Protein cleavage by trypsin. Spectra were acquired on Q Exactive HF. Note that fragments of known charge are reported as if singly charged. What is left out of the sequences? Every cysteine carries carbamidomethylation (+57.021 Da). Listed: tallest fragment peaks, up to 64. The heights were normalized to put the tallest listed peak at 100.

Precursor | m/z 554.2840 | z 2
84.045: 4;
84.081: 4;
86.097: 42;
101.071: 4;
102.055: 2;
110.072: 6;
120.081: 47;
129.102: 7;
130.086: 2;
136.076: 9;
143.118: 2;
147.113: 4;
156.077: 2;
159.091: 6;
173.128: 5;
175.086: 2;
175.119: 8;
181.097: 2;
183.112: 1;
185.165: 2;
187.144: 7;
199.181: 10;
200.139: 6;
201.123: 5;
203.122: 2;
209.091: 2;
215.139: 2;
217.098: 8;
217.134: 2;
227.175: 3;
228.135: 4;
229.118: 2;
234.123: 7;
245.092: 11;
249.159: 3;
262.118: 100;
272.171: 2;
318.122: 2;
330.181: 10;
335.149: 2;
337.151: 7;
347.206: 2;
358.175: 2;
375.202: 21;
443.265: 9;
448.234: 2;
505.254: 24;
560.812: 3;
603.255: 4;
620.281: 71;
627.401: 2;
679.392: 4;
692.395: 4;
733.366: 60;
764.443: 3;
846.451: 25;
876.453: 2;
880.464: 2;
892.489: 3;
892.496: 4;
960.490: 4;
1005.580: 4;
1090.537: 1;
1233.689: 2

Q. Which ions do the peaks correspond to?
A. 175.119 = y1 +R, 335.149 = y2 +C, 448.234 = y3 +I, 505.254 = y4 +G, 620.281 = y5 +D, 733.366 = y6 +I, 846.451 = y7 +I, 960.490 = y8 +N, 262.118 = b2 +FN, 375.202 = b3 +I, 318.122 = y2-NH3, 603.255 = y5-NH3, 245.092 = b2-NH3, 358.175 = b3-NH3, 234.123 = a2, 347.206 = a3, 199.181 = internal-II-CO, 200.139 = internal-NI-CO, 201.123 = internal-ID-CO, 227.175 = internal-II, 228.135 = internal-NI, 229.118 = internal-ID, 86.097 = immonium L/I, 120.081 = immonium F

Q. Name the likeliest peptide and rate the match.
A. FNIIDGICR
Est. probability: 0.99
Other possibilities: none found

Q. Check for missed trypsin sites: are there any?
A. No missed sites.